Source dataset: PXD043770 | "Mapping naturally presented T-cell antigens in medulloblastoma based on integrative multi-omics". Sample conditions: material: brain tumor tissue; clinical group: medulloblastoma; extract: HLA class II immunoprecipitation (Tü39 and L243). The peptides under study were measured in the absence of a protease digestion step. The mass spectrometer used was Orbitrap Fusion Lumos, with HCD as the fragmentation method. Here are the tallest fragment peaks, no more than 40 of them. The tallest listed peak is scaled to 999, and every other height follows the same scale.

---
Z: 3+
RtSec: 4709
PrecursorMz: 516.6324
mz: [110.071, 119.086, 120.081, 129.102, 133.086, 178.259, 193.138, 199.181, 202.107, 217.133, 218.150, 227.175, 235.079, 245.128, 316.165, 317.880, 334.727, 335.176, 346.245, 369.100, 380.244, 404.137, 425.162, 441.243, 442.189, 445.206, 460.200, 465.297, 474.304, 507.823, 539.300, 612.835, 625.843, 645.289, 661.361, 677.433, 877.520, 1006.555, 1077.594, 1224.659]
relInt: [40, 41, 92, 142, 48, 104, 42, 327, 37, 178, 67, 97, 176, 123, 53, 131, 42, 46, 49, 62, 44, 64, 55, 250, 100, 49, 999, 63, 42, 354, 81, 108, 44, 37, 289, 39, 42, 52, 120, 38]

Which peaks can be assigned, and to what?
120.081: immonium F; 199.181: a2; 218.150: y2; 227.175: b2; 316.165: PFA internal; 346.245: y3; 441.243: y12+++; 445.206: PFAE internal; 539.300: y10++; 612.835: y11++; 645.289: PFAEAE internal; 661.361: y12++; 677.433: y6; 877.520: y8; 1006.555: y9; 1077.594: y10; 1224.659: y11

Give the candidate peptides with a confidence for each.
LLPFAEAEAFLKKA
Confidence: confident